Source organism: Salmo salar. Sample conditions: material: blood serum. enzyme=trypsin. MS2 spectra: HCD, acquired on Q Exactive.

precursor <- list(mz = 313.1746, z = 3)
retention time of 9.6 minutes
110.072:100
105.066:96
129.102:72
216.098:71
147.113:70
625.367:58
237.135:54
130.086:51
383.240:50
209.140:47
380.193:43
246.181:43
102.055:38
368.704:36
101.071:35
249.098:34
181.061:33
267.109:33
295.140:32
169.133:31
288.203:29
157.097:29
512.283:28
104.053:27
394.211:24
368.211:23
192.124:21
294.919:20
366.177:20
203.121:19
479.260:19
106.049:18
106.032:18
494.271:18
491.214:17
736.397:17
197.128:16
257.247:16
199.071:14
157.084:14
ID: PSQLEHVK (confidence 0.99)
PTMs: none
Calculated mass: 936.5029 Da
Mass error: -1.0 ppm
Matched intensity: 73%
Bonds covered: 5 of 7
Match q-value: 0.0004
Measured neutral mass: 936.502 Da
Cleavage: one end was not made by the enzyme
Residues the ladder does not order: P1-Q3
Matched peaks: immonium Q (101.071), immonium E (102.055), immonium H (110.072), y(1)-H2O (129.102), y(1)-NH3 (130.086), y(1) (147.113), a(2) (157.097), y(3)++ (192.124), internal HV-CO (209.140), internal SQ (216.098), internal HV (237.135), y(2) (246.181), internal EH-H2O (249.098), internal EH (267.109), b(3)-H2O (295.140), internal EHV (366.177), y(6)-H2O++ (368.211), y(6)-NH3++ (368.704), internal LEH (380.193), y(3) (383.240), internal LEHV (479.260), y(4)-H2O (494.271), y(4) (512.283), y(5) (625.367), y(6)-NH3 (736.397)